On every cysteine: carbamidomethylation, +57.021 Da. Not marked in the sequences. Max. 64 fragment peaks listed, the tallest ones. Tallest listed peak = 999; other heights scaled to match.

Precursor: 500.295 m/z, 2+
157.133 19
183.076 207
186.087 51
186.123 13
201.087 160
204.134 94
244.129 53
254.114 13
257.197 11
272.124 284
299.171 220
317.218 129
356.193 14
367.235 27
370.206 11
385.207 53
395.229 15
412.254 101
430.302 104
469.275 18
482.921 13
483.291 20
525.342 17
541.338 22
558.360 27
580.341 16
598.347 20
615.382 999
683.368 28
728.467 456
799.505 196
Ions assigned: b(2)-H2O (183.076) | int GQ (186.087) | y(2)-H2O (186.123) | b(2) (201.087) | y(2) (204.134) | a(3) (244.129) | b(3)-H2O (254.114) | b(3) (272.124) | int IGQ (299.171) | y(3) (317.218) | int AIGQ (370.206) | b(4) (385.207) | int IGQL (412.254) | y(4) (430.302) | y(5)-NH3 (541.338) | y(5) (558.360) | y(6) (615.382) | b(7) (683.368) | y(7) (728.467) | y(8) (799.505)
Peptide: (ac)-SAAIGQLLGK
How sure: almost certain
Elemental formula: C44H78N12O14
Calculated mass: 998.5760 Da
Bond coverage: 7 of 9
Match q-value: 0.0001
From protein: Uncharacterized protein (CHLRE_09g395350v5, A0A2K3DD83)
Organism: Chlamydomonas reinhardtii
Measured neutral mass: 998.575 Da
Residues whose order the peaks leave open: S1-A2, G9-K10

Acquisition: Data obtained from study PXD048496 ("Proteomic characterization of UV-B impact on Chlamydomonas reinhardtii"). The sample analysed here came from Chlamydomonas reinhardtii. The sample: material: cells, membrane-enriched pellet; treatment: control (UV-B blocked); time: 16 h; medium: High Salt Medium. Proteins were cut into peptides with trypsin. MS instrument: Q Exactive HF.